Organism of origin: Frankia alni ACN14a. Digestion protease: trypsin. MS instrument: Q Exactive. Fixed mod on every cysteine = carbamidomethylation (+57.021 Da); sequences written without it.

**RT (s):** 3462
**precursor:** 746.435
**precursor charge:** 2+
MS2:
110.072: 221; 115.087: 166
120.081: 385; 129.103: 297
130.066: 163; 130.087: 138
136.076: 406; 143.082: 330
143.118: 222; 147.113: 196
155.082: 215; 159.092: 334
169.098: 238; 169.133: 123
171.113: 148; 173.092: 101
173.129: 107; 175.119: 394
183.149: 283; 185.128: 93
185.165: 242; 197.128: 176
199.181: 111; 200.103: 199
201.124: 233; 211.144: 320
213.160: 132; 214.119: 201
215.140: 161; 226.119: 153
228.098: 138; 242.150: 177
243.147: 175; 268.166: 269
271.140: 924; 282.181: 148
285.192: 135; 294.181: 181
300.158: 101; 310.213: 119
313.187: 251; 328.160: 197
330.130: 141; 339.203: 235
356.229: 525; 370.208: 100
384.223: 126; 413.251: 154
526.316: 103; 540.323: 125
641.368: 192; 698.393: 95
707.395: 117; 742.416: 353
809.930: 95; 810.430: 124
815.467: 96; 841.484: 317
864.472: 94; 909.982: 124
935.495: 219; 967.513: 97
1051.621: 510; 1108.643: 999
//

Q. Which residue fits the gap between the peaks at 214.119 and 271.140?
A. The gap amounts to 57.021; the matching residue is glycine (G) at residue mass 57.021.

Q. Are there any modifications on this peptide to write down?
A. Nope.

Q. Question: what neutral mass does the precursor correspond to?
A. Evaluating 2 × (m/z − 1.00728) gives 1490.855 Da.

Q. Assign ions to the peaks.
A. y1 +K = 147.113, y2 +F = 294.181, y4 +FV = 540.323, y5 +T = 641.368, y6 +T = 742.416, y7 +V = 841.484, y9 +PI = 1051.621, y9^2+ = 526.316, y10 +G = 1108.643, b2 +AA = 143.082, b3 +A = 214.119, b4 +G = 271.140, b5 +I = 384.223, y1-H2O = 129.103, y1-NH3 = 130.087, a2 = 115.087, a4 = 243.147, a5 = 356.229, int AAG = 200.103, int AGI = 242.150, int IGP = 268.166, int PIV = 310.213, int AAGI = 313.187, immonium F = 120.081

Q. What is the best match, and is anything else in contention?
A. AAAGIGPIVTTFVFK (secure, 99%)

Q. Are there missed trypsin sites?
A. None were missed.

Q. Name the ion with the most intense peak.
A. The signal at m/z 1108.643 corresponds to y10, namely the last 10 residues (GPIVTTFVFK), charge 1+.

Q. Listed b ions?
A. b2, b3, b4 and b5.